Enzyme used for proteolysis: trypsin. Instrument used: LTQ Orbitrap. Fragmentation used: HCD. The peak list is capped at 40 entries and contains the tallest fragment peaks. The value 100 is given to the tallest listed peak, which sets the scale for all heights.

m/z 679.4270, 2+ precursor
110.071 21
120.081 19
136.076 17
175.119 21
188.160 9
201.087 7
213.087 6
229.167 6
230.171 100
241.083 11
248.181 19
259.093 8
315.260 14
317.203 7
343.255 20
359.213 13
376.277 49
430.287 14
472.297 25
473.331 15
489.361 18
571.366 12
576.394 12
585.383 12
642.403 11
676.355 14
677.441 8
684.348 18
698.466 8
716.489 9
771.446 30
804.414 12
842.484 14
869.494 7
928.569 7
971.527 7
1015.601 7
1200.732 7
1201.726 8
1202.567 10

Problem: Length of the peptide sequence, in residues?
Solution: 8 residues.

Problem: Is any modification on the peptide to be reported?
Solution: The answer is yes: a TMT 6/10/11-plex tag on the N-terminus and a TMT 6/10/11-plex tag on K8.

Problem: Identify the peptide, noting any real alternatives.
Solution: (tmt)-ISPDLNIK(tmt)
Probability: 99%

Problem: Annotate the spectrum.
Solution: 376.277 (y1), 489.361 (y2), 716.489 (y4), 928.569 (y6), 1015.601 (y7), 343.255 (b1), 430.287 (b2), 869.494 (b6), 315.260 (a1), 230.171 (intact tag)

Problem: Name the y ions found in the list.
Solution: y1, y2, y4, y6 and y7.